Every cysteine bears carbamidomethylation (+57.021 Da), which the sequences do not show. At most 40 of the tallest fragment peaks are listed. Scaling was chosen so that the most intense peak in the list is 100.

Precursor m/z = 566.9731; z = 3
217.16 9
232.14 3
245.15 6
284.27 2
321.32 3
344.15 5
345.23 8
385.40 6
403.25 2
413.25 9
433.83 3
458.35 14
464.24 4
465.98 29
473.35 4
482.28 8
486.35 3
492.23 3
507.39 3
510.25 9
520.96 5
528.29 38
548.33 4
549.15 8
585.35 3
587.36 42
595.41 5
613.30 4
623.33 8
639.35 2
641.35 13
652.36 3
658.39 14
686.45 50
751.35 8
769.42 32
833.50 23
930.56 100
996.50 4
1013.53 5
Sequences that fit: {"PSVEDLQPFVELIGR": "99%"}
Modifications: none
Elemental formula: C77H123N19O24
Explained intensity: 82%
Order taken from the database: P1-V3, G14-R15
Annotation:
| m/z | ion |
|---|---|
| 232.14 | y2 |
| 284.27 | b3 |
| 345.23 | y3 |
| 385.40 | b7^2 |
| 413.25 | b4 |
| 433.83 | b8^2 |
| 458.35 | y4 |
| 465.98 | y8^2 |
| 507.39 | b9^2 |
| 510.25 | b5-H2O |
| 520.96 | y9-H2O^2 |
| 528.29 | b5 |
| 587.36 | y5 |
| 623.33 | b6-H2O |
| 641.35 | b6 |
| 686.45 | y6 |
| 751.35 | b7-H2O |
| 769.42 | b7 |
| 833.50 | y7 |
| 930.56 | y8 |
| 996.50 | b9-NH3 |
| 1013.53 | b9 |

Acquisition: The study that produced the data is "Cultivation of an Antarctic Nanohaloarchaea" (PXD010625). Experimental condition: run type: fraction series; organism: Candidatus Nanohaloarchaeum antarcticus with Halorubrum lacusprofundi (enrichment co-culture); material: cells (whole cell protein extract); extract: SDS-PAGE gel slice, in-gel trypsin digest; fraction: gel slice 95-175 kDa. The digest was prepared with trypsin. For these measurements the instrument was Orbitrap Fusion Lumos. The fragment scans are low resolution (about ±0.5 m/z).